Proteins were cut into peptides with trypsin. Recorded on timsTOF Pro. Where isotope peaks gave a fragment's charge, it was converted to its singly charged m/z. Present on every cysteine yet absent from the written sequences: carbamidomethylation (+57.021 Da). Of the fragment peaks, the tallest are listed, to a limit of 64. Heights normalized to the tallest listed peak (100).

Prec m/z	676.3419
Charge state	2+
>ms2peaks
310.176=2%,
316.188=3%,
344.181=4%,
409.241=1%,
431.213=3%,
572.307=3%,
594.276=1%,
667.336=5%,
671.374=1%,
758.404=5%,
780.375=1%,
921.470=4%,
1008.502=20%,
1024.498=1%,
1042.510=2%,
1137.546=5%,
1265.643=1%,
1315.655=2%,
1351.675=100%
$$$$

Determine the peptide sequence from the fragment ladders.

Precursor (2+) at m/z 676.3419: neutral mass 1350.669 Da.

y ions in order from the C-terminus, measured from water plus a proton (19.018):
y2 310.176: +291.158 = a gap that fits K + Y (order open)
y3 409.241: +99.065 = V
y4 572.307: +163.066 = Y
y5 671.374: +99.067 = V
y6 758.404: +87.030 = S
y7 921.470: +163.066 = Y
y8 1008.502: +87.032 = S
y9 1137.546: +129.044 = E
The gap from the last y ion to the whole peptide (MH+) is 214.13, which corresponds to a gap that fits L/I + T (order open)

Starting from a proton (1.007), the b series reads from the N-terminus:
b ion 344.181: +343.174 = a stretch of undetermined residues
b ion 431.213: +87.032 = S
b ion 594.276: +163.063 = Y
b ion 780.375: +186.099 = a gap that fits W, or S + V (order open)
b ion 1042.510: +262.135 = a gap that fits V + Y (order open)
Gap from the last b ion to MH+ - H2O: 291.16 = a gap that fits K + Y (order open)

Reading, N- to C-terminus: <gap 214.13>ESYSVYV<gap 291.158> (unresolved stretches are given as masses).

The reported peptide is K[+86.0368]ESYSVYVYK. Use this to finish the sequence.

214.13 Da is K[+86.0368], whose residues add up to 214.132.
291.158 Da is YK, whose residues add up to 291.158.
The whole peptide comes to 1350.671 Da, against 1350.669 measured.

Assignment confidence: 90%
Assignments:
310.176  y2
316.188  a2
344.181  b2
409.241  y3
431.213  b3
572.307  y4
594.276  b4
667.336  p-H2O^2
671.374  y5
758.404  y6
780.375  b6
921.470  y7
1008.502  y8
1024.498  b8-H2O
1042.510  b8
1137.546  y9
1351.675  p